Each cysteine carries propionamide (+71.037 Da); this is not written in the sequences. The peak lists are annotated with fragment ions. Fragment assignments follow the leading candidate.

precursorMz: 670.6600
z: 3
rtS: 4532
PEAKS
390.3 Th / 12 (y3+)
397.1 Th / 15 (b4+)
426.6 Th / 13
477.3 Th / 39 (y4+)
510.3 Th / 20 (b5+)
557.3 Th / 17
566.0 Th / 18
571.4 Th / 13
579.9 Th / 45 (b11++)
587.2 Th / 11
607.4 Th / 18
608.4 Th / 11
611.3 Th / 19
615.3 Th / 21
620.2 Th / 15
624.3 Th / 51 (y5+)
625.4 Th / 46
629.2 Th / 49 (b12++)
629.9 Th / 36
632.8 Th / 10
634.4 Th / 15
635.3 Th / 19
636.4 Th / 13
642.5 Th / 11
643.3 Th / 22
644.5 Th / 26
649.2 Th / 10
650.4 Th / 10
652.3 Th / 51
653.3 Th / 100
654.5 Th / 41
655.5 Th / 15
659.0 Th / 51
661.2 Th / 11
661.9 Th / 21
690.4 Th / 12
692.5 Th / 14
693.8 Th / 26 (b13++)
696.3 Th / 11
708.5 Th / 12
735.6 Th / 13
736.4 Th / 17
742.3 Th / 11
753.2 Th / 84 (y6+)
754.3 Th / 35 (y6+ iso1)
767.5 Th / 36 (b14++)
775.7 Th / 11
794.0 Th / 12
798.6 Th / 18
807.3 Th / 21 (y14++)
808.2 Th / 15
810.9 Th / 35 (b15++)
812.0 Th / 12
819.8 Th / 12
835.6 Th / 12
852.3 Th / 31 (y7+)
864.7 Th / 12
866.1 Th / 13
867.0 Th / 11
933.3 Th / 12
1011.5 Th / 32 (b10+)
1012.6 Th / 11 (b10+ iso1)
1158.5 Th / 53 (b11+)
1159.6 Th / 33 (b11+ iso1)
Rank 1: DPAIISEIDGFVEFSENK
ID confidence: confident, 99%
Modifications: none; Molecular formula: C90H136N20O32; Monoisotopic mass: 2008.9630 Da; Precursor error: -2.4 ppm; Precursor neutral mass: 2008.958 Da; Order not shown by the fragments: D1-I4, S6-G10, E16-K18

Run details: Proteins were cut into peptides with trypsin. Measured on LTQ Orbitrap Velos (CID). Low-resolution MS/MS; allow 0.5 m/z on fragment masses.